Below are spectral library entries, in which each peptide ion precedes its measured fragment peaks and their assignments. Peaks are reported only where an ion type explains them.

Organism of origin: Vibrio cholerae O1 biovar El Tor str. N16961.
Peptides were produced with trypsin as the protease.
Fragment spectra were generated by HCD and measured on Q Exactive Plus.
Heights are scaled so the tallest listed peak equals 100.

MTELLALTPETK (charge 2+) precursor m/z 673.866
102.055	10	immonium E
104.053	17	immonium M
129.102	14	y1-H2O
130.086	6	y1-NH3
147.112	13	y1
185.128	6	int. LA
187.143	6	int. LT-CO
197.128	6	int. LT-H2O
205.100	20	a2
215.084	28	b2-H2O
215.138	11	int. LT
227.100	6	int. PE
227.174	5	int. LL
231.097	11	int. TE
233.095	19	b2
243.131	10	int. EL
248.160	21	y2
328.148	10	int. TPE
344.126	36	b3-H2O
344.180	18	int. TEL
362.137	34	b3
447.225	8	a4
456.244	9	y4-H2O
457.210	7	b4-H2O
457.264	5	int. TELL
474.255	100	y4
475.218	13	b4
557.292	6	y5-H2O
575.302	36	y5
659.344	6	b6
670.377	6	y6-H2O
688.386	25	y6
741.412	7	y7-H2O
759.422	73	y7
872.506	51	y8
985.591	18	y9
1114.632	14	y10
1215.677	6	y11
Chance of being right: 0.99